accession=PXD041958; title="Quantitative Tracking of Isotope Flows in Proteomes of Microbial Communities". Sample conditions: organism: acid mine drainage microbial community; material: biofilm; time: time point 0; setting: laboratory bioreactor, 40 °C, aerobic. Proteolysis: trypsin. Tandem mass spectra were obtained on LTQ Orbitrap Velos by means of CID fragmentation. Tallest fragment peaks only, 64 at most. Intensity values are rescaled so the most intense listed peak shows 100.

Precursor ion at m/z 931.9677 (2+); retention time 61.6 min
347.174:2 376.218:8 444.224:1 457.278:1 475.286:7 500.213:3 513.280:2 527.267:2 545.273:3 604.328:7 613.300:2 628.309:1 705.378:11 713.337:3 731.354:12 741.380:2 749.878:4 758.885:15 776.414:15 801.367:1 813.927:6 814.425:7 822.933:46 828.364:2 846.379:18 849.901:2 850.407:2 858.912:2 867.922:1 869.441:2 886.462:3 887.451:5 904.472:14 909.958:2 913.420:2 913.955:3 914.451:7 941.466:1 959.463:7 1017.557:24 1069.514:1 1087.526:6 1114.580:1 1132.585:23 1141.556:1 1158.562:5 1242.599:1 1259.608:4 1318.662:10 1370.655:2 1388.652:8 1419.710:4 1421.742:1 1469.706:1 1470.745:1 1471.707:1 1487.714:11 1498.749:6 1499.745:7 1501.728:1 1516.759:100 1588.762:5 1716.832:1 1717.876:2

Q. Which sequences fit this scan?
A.
1. SMKPTWDIQATEVTQK, 0.99

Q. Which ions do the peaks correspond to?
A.
* 347.174 = b3
* 376.218 = y3
* 444.224 = b4
* 457.278 = y4-H2O
* 475.286 = y4
* 500.213 = int PTWD
* 513.280 = int KPTW
* 527.267 = b5-H2O
* 545.273 = b5
* 604.328 = y5
* 613.300 = int PTWDI
* 705.378 = y6
* 713.337 = b6-H2O
* 731.354 = b6
* 749.878 = y13-H2O²⁺
* 758.885 = y13²⁺
* 776.414 = y7
* 813.927 = y14-H2O²⁺
* 814.425 = y14-NH3²⁺
* 822.933 = y14²⁺
* 828.364 = b7-H2O
* 846.379 = b7
* 849.901 = b15-H2O²⁺
* 850.407 = b15-NH3²⁺
* 858.912 = b15²⁺
* 886.462 = y8-H2O
* 887.451 = y8-NH3
* 904.472 = y8
* 959.463 = b8
* 1017.557 = y9
* 1069.514 = b9-H2O
* 1087.526 = b9
* 1114.580 = y10-H2O
* 1132.585 = y10
* 1158.562 = b10
* 1259.608 = b11
* 1318.662 = y11
* 1388.652 = b12
* 1419.710 = y12
* 1469.706 = b13-H2O
* 1487.714 = b13
* 1498.749 = y13-H2O
* 1499.745 = y13-NH3
* 1516.759 = y13
* 1588.762 = b14
* 1716.832 = b15

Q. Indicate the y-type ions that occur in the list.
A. y3, y4, y5, y6, y7, y8, y9, y10, y11, y12, y13 and y14.